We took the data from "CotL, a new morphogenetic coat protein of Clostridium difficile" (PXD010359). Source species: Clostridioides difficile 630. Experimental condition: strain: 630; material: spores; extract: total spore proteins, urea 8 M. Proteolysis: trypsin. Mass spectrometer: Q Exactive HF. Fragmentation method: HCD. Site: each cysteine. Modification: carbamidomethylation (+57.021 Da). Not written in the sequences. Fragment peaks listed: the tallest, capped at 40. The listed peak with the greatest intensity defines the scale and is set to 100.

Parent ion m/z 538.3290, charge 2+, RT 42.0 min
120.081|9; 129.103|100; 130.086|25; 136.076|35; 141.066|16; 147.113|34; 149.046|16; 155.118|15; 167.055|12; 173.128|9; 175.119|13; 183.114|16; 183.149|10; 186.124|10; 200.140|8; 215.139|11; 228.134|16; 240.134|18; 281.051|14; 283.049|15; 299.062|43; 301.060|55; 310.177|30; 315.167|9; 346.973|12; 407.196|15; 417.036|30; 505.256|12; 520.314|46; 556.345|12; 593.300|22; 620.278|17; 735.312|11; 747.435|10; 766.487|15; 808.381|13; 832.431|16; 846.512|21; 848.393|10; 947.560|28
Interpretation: KTVNLPIYK
Assignment confidence: firm, 99%
Matched intensity: 44%
Backbone bonds with an ion: 6 of 8
Protein's organism: Clostridioides difficile
Observed mass: 1074.643 Da
Order not shown by the fragments: N4-L5, P6-I7
Matched peaks: y1 (147.113) | y2 (310.177) | y4 (520.314) | y6 (747.435) | y7 (846.512) | y8 (947.560) | b5 (556.345) | b7 (766.487) | y1-18 (129.103) | y1-17 (130.086) | int. TVN (315.167) | imm Y (136.076)